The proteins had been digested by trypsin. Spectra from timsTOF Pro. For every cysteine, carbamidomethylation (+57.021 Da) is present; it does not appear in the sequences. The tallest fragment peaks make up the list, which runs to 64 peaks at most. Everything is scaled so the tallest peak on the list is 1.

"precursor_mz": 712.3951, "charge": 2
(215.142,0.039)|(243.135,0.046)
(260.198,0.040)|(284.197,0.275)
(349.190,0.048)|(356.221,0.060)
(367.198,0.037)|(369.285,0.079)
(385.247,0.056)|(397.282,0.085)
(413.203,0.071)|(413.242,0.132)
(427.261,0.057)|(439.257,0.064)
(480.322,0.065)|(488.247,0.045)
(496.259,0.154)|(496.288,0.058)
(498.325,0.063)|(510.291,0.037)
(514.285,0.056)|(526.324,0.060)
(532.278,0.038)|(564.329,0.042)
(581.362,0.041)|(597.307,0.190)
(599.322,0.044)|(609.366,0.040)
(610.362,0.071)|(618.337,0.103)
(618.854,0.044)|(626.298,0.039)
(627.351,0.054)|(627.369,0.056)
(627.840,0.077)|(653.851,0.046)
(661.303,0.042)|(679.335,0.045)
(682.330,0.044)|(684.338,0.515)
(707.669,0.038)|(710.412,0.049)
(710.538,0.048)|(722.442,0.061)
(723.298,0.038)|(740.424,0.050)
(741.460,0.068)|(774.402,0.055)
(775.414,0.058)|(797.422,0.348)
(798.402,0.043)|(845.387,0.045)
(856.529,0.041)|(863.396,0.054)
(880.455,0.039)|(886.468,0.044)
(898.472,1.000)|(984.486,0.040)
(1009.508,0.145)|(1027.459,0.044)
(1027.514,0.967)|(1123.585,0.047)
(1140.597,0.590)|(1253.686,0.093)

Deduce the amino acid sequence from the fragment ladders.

The precursor appears at m/z 712.3951 with charge 2+; its neutral mass is 1422.776 Da.

With water plus a proton (19.018) as the starting point, the y ladder from the C-terminus reads:
y? 349.190: +330.172 = a gap that this step does not resolve
y? 496.259: +147.069 = F
y? 597.307: +101.048 = T
y? 684.338: +87.031 = S
y? 797.422: +113.084 = L/I
y? 898.472: +101.050 = T
y? 1027.514: +129.042 = E
y? 1140.597: +113.083 = L/I
y? 1253.686: +113.089 = L/I
Gap between the last y ion and the whole peptide (MH+): 170.10 = perhaps A + V, or G + L/I (order unknown)

The b series is read from the N-terminus and starts from a proton (1.007):
b? 284.197: +283.190 = a gap that this step does not resolve
b? 397.282: +113.085 = L/I
b? 526.324: +129.042 = E
b? 627.369: +101.045 = T

That gives (170.10 Da)LLETLSTF(330.172 Da); these steps do not settle the rest. Each L may be isoleucine.

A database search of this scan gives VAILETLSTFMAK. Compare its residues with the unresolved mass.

- VA: calculated 170.106, observed 170.10
- MAK: calculated 330.173, observed 330.172
Peptide mass: 1422.779 Da (calculated).

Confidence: very strong
Peak annotations: 349.19 (y3) | 496.26 (y4) | 597.31 (y5) | 684.34 (y6) | 797.42 (y7) | 898.47 (y8) | 1027.51 (y9) | 1140.60 (y10) | 1253.69 (y11) | 627.35 (y11^2) | 284.20 (b3) | 397.28 (b4) | 526.32 (b5) | 627.37 (b6) | 880.46 (y8-H2O) | 1009.51 (y9-H2O) | 618.34 (y11-H2O^2) | 653.85 (y12-H2O^2) | 609.37 (b6-H2O) | 722.44 (b7-H2O) | 369.29 (a4) | 243.14 (internal LE) | 356.22 (internal ILE)